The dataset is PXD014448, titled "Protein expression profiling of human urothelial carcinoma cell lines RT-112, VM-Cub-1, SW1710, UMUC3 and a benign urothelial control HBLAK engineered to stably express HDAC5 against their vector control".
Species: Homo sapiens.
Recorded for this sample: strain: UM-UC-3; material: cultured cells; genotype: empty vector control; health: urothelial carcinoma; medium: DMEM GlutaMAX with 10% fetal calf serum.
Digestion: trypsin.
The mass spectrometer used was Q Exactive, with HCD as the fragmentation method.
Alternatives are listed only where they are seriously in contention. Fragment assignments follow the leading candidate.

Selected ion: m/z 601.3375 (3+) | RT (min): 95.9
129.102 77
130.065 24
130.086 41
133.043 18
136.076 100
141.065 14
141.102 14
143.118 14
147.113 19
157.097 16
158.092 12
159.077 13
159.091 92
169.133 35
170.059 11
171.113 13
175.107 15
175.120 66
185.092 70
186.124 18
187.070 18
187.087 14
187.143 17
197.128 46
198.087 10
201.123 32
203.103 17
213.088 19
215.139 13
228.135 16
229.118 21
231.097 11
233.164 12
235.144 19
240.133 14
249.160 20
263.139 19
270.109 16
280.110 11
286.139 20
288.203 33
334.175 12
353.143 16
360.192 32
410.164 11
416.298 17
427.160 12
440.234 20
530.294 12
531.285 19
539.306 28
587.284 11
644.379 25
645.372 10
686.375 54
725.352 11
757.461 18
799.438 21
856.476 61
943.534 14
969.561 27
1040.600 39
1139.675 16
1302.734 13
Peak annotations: 175.120: y1 +R; 440.234: y3 +QH; 539.306: y4 +V; 686.375: y5 +F; 856.476: y7 +GI; 969.561: y8 +L; 1040.600: y9 +A; 1139.675: y10 +V; 1302.734: y11 +Y; 203.103: b2 +TT; 158.092: y1-17; 185.092: b2-18; 286.139: b3-18; 175.107: a2; 334.175: internal-YVA; 360.192: internal-PVY; 530.294: internal-PVYVA; 136.076: imm Y
Candidate peptides:
* TTTPVYVALGIFVQHR [99%]
Modifications: none; Chemical formula: C84H132N22O22; Theoretical neutral mass: 1800.9887 Da; Intensity explained: 39%; Protein match: 5'-AMP-activated protein kinase subunit gamma-1 (PRKAG1, P54619); Residues: 209-224; Protein's organism: Homo sapiens; Stretches of unproven order: T3-V5, G10-I11, Q14-H15